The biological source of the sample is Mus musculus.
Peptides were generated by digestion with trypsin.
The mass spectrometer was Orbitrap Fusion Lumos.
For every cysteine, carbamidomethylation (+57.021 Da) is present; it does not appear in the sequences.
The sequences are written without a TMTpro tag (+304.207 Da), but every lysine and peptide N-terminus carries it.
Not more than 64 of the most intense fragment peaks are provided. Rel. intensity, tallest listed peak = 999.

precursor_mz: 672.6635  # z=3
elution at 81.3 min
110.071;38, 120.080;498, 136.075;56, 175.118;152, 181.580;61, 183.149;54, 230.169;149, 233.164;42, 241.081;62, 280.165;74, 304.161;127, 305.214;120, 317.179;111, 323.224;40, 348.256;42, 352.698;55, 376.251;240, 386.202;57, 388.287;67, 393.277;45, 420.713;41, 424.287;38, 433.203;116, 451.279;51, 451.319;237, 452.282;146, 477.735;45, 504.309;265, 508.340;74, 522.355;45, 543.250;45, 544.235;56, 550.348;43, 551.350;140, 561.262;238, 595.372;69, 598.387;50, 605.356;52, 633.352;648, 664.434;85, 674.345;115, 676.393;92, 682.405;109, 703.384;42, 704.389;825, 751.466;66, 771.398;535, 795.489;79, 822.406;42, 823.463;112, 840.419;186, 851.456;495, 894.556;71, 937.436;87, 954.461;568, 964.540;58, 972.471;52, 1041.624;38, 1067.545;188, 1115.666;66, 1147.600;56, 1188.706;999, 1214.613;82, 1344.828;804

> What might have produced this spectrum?
- AQEAFLNS(+79.97)PLQEER (firm, 99%)

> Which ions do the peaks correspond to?
704.389 b4 | 633.352 b3 | 954.461 y8-H3PO4 | 771.398 y6 | 120.080 imm(F) | 851.456 b5 | 504.309 b2 | 376.251 b1 | 561.262 y4 | 1067.545 y9-H3PO4 | 840.419 y7-H3PO4 | 175.118 y1 | 304.161 y2 | 305.214 intact tag | 433.203 y3 | 674.345 y5 | 823.463 a5 | 676.393 a4 | 1214.613 y10-H3PO4 | 964.540 b6 | 386.202 y6^2 | 1147.600 b8-H3PO4 | 544.235 y4-NH3 | 605.356 a3 | 477.735 y8-H3PO4^2 | 543.250 y4-H2O | 348.256 a1 | 420.713 y7-H3PO4^2
Probable co-eluting peptide: FVLSSGK, 2+, precursor 673.42. Ions: 451.319 y1 | 508.340 y2 | 551.350 b2 | 595.372 y3 | 664.434 b3 | 682.405 y4 | 751.466 b4 | 795.489 y5 | 894.556 y6